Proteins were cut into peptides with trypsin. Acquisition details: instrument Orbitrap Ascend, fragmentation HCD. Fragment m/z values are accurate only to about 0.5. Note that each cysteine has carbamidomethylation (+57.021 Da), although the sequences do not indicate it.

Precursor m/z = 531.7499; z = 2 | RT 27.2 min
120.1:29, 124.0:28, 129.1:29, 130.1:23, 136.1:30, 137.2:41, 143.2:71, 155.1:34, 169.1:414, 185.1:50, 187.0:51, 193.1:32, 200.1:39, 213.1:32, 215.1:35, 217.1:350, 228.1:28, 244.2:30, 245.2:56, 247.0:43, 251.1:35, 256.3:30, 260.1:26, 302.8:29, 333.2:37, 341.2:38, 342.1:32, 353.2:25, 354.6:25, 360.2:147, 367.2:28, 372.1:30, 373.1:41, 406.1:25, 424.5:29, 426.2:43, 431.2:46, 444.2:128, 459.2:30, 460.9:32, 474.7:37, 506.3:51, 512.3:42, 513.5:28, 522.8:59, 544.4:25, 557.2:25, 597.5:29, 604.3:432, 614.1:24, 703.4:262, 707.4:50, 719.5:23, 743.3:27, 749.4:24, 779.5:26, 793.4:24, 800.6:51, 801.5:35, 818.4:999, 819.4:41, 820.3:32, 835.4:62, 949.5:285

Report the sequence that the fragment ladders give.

Taking the precursor at m/z 531.7499 with its charge of 2+, we get a neutral mass of 1061.485 Da.

We read the y series from the C-terminus, starting from water plus a proton (19.018):
y(n) 185.1: +166.1 = residues not identified by this step
y(n) 373.1: +188.0 = a gap that could be G + M, or S + T
y(n) 444.2: +71.1 = A
y(n) 604.3: +160.1 = C(+57.02)
y(n) 703.4: +99.1 = V
y(n) 818.4: +115.0 = D
y(n) 949.5: +131.1 = M
What is left from the last y ion to MH+: 113.0 = L/I

b ions: N-terminus first, starting mass one proton (1.007):
b2 245.2: +244.2 = a gap that could be D + E, or F + P, or L/I + M, or M(+15.99) + P
b3 360.2: +115.0 = D
b4 459.2: +99.0 = V

Result: LMDVCA[gap 188.0][gap 166.1], incomplete where a mass is shown. Leu and Ile weigh the same, so both are written L.

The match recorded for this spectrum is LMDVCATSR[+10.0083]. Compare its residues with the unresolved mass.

188.0 = TS (calculated 188.080)
166.1 = R[+10.0083] (calculated 166.109)
Whole peptide: calculated 1061.487 Da, measured 1061.485.

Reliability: 99%
Labelled peaks: 185.1 = y1; 217.1 = a2; 245.2 = b2; 360.2 = b3; 373.1 = y3; 426.2 = y4-H2O; 431.2 = a4; 444.2 = y4; 459.2 = b4; 604.3 = y5; 703.4 = y6; 818.4 = y7; 819.4 = y7 isotope; 949.5 = y8